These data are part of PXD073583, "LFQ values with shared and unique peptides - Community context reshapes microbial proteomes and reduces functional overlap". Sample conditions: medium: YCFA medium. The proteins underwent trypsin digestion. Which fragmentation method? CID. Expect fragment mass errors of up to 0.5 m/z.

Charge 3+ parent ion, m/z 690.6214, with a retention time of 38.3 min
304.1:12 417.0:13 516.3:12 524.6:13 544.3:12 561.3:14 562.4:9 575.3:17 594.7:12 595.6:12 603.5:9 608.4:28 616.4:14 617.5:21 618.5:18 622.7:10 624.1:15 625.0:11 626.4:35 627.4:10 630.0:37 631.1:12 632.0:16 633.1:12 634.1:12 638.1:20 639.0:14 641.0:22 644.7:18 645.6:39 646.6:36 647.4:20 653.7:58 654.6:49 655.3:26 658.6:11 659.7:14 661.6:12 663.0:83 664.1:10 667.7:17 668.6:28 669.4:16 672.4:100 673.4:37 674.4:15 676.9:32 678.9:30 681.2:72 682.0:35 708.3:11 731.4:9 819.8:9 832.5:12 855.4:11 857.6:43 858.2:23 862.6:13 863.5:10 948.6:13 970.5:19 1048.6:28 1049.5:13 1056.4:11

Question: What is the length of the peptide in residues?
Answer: Residue count: 18.

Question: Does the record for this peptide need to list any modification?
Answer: Yes. To report: oxidation on M14.

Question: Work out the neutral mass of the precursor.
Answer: Take the m/z, subtract 1.00728, multiply what remains by 3, and you get 2068.842 Da.

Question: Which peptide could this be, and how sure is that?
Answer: IGETHDGASTMDFM[Oxidation]EQER, confident

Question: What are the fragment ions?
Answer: y2 (304.1), y4 (561.3), b12(2+) (608.4), y10(2+) (645.6), y11(2+) (681.2), y5 (708.3), b15(2+) (819.8), y6 (855.4), b17(2+) (948.6), y7 (970.5)

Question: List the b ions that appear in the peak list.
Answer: b12, b15 and b17.